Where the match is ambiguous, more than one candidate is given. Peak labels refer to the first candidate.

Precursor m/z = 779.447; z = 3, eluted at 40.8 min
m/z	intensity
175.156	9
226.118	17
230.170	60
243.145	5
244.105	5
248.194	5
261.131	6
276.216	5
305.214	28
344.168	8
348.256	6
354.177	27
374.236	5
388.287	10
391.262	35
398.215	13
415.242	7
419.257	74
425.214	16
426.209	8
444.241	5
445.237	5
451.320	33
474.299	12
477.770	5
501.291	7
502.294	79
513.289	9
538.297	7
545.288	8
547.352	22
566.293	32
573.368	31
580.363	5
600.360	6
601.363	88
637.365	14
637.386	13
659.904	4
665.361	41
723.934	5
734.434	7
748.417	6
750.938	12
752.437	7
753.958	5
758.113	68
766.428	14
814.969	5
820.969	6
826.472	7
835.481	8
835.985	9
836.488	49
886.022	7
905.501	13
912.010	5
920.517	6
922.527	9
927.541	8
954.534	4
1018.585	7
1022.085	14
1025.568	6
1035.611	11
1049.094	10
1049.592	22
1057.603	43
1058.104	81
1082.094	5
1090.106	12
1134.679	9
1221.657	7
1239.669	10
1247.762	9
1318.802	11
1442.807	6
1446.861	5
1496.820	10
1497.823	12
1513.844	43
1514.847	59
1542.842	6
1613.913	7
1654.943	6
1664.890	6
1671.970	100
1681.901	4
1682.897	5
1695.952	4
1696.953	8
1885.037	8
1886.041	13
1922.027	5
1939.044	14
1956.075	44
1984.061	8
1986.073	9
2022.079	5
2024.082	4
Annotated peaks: y12 1671.970, b3-CH4SO 601.363, b2-CH4SO 502.294, b1 419.257, parent-CH4SO+++ 758.113, y12++ 836.488, b3 665.361, a1 391.262, y1 451.320, b2 566.293, whole tag 305.214, int. PQQ 354.177, int. PQQA 425.214, y4 766.428, a3 637.365, y3 637.386, y5-NH3 905.501, y9 1318.802, y6 1035.611, y7 1134.679, y8 1247.762, y5 922.527, y13++ 886.022, b5-CH4SO 826.472, a2 538.297, y6-NH3 1018.585, y4-H2O 748.417, y12-NH3 1654.943, b7-CH4SO 1025.568, y10 1446.861, y10++ 723.934, y2 580.363, y9++ 659.904, b6-CH4SO 954.534
Plausible peptides:
#1 (tmtpro)-NM(ox)VPQQALVIREGEK(tmtpro) [0.99]
PTMs: a TMTpro tag on the N-terminus, oxidation on M2 and a TMTpro tag on K15; Calculated mass: 2335.3179 Da; Intensity explained: 50%; Backbone bonds with an ion: 13 of 14; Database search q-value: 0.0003; Residues whose order the peaks leave open: P4-Q5

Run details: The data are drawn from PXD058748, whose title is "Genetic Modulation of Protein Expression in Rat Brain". Sample: Rattus norvegicus. Experimental condition: material: whole brain. The digest was prepared with trypsin. Mass spectrometer Orbitrap Fusion, fragmentation HCD.